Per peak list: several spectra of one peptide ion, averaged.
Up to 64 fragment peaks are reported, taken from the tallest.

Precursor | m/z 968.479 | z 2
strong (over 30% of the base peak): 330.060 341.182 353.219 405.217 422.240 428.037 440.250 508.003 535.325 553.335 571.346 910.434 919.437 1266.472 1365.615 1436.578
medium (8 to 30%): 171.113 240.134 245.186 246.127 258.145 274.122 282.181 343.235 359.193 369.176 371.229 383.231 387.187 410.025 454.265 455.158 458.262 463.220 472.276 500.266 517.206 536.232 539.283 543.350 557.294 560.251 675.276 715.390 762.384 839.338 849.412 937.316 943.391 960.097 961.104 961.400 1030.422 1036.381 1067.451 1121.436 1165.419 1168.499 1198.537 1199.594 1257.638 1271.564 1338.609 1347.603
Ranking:
1) VASISLPTSC(cam)ASAGTQC(cam)LI (99%)
Calculated mass: 1934.9441 Da
Intensity explained: 30%
Explained peaks: 171.113 b2, 240.134 b3-H2O, 245.186 y2, 258.145 b3, 343.235 a4, 353.219 b4-H2O, 359.193 int ASIS, 371.229 b4, 405.217 y3, 440.250 b5-H2O, 458.262 b5, 517.206 int PTSC(cam)A, 543.350 a6, 553.335 b6-H2O, 571.346 b6, 762.384 y7, 849.412 y8, 1347.603 y13-H2O, 1365.615 y13

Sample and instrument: Species of origin: Escherichia coli. Fragmentation: HCD.